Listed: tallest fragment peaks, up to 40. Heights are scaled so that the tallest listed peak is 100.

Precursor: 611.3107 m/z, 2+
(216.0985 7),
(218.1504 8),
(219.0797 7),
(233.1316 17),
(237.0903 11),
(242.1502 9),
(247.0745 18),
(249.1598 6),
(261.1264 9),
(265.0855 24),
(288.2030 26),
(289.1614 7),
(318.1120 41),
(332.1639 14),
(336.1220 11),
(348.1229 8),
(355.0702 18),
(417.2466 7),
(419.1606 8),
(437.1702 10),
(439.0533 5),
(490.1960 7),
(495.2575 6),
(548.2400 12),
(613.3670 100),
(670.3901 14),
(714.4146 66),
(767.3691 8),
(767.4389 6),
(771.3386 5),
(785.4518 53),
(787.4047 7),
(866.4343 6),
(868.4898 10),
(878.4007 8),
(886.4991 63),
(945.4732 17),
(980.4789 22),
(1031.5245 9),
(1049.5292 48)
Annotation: y2 +LR at 288.2030 | y3 +E at 417.2466 | y5 +PV at 613.3670 | y6 +T at 714.4146 | y7 +A at 785.4518 | y8 +T at 886.4991 | y9 +M(diox) at 1049.5292 | b3 +ATM(diox) at 336.1220 | b4 +T at 437.1702 | y7-H2O at 767.4389 | y8-H2O at 868.4898 | y9-H2O at 1031.5245 | b3-H2O at 318.1120 | b4-H2O at 419.1606 | b5-H2O at 490.1960 | internal TM(diox)-CO at 237.0903 | internal TM(diox)-H2O at 247.0745 | internal TM(diox) at 265.0855
Proposed peptides: {"ATM(diox)TATPVELR": 0.90}
PTMs: dioxidation on M3 | Formula: C50H88N14O19S | Error: -0.2 ppm | Explained intensity: 70% | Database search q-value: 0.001 | Source protein: Outer membrane lipoprotein BamD-like domain-containing protein (CT0017, Q8KGF1) | Residues: 108-118 | Precursor neutral mass: 1220.607 Da | Order not shown by the fragments: A1-T2, P7-V8, L10-R11

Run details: The sample under study is from Chlorobaculum tepidum TLS. Sample conditions: material: extracellular sulfur globules; time: 20 hours post incubation. enzyme=trypsin. Peptides were fragmented with HCD.